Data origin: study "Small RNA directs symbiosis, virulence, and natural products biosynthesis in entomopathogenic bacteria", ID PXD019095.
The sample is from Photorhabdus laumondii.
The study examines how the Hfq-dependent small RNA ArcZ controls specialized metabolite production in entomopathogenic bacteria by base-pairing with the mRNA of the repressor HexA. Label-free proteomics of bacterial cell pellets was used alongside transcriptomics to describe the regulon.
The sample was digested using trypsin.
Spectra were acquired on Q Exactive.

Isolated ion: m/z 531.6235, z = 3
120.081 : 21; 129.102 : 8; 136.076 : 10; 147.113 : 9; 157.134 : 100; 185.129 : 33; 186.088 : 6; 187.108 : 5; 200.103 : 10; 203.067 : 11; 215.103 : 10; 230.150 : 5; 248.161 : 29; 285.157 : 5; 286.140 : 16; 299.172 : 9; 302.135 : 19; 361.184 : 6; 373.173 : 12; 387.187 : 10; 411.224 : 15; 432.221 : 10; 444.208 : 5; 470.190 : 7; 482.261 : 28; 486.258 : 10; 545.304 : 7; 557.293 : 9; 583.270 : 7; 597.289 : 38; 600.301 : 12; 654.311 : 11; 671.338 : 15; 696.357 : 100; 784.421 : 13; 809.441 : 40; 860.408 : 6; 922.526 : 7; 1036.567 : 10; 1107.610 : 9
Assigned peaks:
* 129.102 = y1-H2O
* 136.076 = immonium Y
* 147.113 = y1
* 157.134 = a2
* 185.129 = b2
* 186.088 = internal AN
* 187.108 = internal DV-CO
* 203.067 = internal SD
* 215.103 = internal DV
* 230.150 = y2-H2O
* 248.161 = y2
* 285.157 = internal VAN
* 286.140 = internal DVA
* 299.172 = internal ANL
* 302.135 = internal SDV
* 373.173 = internal SDVA
* 387.187 = b4
* 411.224 = y3
* 482.261 = y4
* 486.258 = b5
* 545.304 = y10-H2O++
* 557.293 = b6
* 597.289 = y5
* 654.311 = b7-NH3
* 671.338 = b7
* 696.357 = y6
* 784.421 = b8
* 809.441 = y7
* 922.526 = y8
* 1036.567 = y9
* 1107.610 = y10
Top candidate: AISDVANLIVDAYTK
Conf.: 0.99
PTMs: none | Precursor error: +1.8 ppm | Bonds covered: 12 of 14 | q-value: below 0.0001 | Neutral mass: 1591.849 Da | Order taken from the database: A1-I2, S3-D4